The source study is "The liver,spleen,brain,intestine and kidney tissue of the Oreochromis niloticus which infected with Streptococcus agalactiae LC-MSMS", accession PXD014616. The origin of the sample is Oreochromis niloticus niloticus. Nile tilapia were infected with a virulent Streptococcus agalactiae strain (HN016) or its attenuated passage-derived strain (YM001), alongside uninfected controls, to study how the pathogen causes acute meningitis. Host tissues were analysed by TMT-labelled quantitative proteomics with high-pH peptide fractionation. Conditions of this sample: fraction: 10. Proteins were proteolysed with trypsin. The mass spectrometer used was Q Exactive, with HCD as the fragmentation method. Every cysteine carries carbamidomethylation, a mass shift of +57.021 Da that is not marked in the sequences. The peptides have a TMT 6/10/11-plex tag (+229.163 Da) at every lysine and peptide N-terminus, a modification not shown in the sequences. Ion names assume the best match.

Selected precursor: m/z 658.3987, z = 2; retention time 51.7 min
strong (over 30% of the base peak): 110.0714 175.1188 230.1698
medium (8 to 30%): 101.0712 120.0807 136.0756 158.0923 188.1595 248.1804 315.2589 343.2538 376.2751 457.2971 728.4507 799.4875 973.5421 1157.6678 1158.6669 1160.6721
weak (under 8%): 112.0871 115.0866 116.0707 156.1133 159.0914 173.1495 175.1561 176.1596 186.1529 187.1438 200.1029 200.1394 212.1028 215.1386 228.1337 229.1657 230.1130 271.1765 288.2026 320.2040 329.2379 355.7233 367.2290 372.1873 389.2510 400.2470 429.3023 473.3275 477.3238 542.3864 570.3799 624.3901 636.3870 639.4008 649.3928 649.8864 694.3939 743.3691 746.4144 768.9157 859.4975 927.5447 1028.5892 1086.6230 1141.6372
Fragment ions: {"y1": 175.12, "y2": 288.20, "y3": 389.25, "y7": 746.41, "y8": 859.50, "y9": 973.54, "b1": 343.25, "b2": 457.30, "b3": 570.38, "b5": 728.45, "b6": 799.49, "b7": 927.54, "b8": 1028.59, "y1-NH3": 158.09, "y2-NH3": 271.18, "b4-H2O": 639.40, "a1": 315.26, "a2": 429.30, "a3": 542.39, "parent-H2O^2+": 649.39, "parent-NH3^2+": 649.89, "SAA-H2O internal": 212.10, "SAA internal": 230.11, "AAQT internal": 372.19, "imm(Q)": 101.07, "imm(R-NH3)": 112.09, "intact tag": 230.17}
Peptide call: INLSAAQTLR
Est. probability: 99%
Calculated mass: 1314.7822 Da
Precursor error: +0.5 ppm
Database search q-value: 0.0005
Observed mass: 1314.783 Da
Order not fixed by the main ion series: S4-A5